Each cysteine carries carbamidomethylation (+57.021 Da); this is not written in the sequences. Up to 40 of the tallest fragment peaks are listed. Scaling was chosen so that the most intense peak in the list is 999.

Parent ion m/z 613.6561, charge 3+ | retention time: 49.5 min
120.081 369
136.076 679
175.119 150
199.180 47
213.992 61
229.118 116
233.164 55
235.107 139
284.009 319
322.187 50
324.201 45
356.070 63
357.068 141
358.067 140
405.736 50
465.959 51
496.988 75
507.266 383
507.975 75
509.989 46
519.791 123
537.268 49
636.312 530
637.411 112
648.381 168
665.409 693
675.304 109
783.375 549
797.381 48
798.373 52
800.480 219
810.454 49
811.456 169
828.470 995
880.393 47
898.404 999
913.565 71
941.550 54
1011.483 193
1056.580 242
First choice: QVRPIAYIDFENAFR (confidence 99%)
Chemical formula: C85H127N23O23; Theoretical neutral mass: 1837.9475 Da; Precursor mass error: -0.6 ppm; Intensity explained: 82%; Cleavages seen: 8 of 14; Organism: Homo sapiens; Measured neutral mass: 1837.946 Da; Order not shown by the fragments: Q1-A6, N12-A13
Ions assigned: immonium F 120.08 | immonium Y 136.08 | y1 175.12 | int(ID) 229.12 | int(AY) 235.11 | y2 322.19 | b6-H2O²⁺ 324.20 | b7-H2O²⁺ 405.74 | y4 507.27 | b9-H2O²⁺ 519.79 | y5 636.31 | a6 637.41 | b6-NH3 648.38 | b6 665.41 | y6 783.38 | a7 800.48 | b7-H2O 810.45 | b7 828.47 | y7-H2O 880.39 | y7 898.40 | a8 913.57 | b8 941.55 | y8 1011.48 | b9 1056.58

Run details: Material from Homo sapiens was analysed. Fragmentation technique: HCD.